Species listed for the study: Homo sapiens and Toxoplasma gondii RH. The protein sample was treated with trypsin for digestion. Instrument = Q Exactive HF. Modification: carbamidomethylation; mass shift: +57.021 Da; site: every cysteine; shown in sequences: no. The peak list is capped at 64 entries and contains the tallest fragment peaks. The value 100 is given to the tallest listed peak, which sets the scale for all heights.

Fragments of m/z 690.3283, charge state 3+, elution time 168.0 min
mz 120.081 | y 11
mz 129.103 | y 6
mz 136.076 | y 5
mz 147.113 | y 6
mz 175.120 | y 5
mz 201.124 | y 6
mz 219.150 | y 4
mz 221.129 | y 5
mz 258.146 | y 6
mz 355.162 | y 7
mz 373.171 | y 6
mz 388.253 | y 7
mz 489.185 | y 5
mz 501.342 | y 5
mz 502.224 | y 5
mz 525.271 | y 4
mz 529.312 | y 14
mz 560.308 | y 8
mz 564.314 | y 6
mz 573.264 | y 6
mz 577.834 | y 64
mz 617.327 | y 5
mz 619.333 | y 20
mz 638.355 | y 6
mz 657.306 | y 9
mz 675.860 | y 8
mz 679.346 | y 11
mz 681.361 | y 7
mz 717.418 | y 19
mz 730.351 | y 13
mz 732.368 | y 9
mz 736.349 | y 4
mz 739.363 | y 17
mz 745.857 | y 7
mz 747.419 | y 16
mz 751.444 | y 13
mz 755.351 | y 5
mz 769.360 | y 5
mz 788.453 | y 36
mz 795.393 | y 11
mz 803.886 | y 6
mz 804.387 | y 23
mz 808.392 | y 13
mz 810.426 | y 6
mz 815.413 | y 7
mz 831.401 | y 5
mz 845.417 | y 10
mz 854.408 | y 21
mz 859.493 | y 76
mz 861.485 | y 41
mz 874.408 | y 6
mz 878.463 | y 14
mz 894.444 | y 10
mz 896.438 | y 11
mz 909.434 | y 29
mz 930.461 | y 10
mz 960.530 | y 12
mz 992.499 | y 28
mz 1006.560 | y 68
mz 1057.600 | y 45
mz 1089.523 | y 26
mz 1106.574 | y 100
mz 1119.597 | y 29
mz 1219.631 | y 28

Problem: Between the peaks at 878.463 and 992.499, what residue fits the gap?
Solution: The step is 114.036; asparagine (N) has residue mass 114.043 and matches it.

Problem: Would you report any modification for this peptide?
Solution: No, there is none to report.

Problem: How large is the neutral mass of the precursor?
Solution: 2067.963 Da = 3 × (m/z − 1.00728).

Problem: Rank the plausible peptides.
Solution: VDFTEEEINNMKTELEK
Confidence in the match: good
Lower-ranked matches: nothing close

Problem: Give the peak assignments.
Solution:
  147.113 y(1)
  619.333 y(5)
  747.419 y(6)
  878.463 y(7)
  992.499 y(8)
  1219.631 y(10)
  739.363 y(12)^2+
  803.886 y(13)^2+
  854.408 y(14)^2+
  657.306 y(16)^3+
  129.103 y(1)-H2O
  258.146 y(2)-H2O
  1089.523 y(9)-NH3
  730.351 y(12)-H2O^2+
  489.185 TEEE internal
  120.081 imm(F)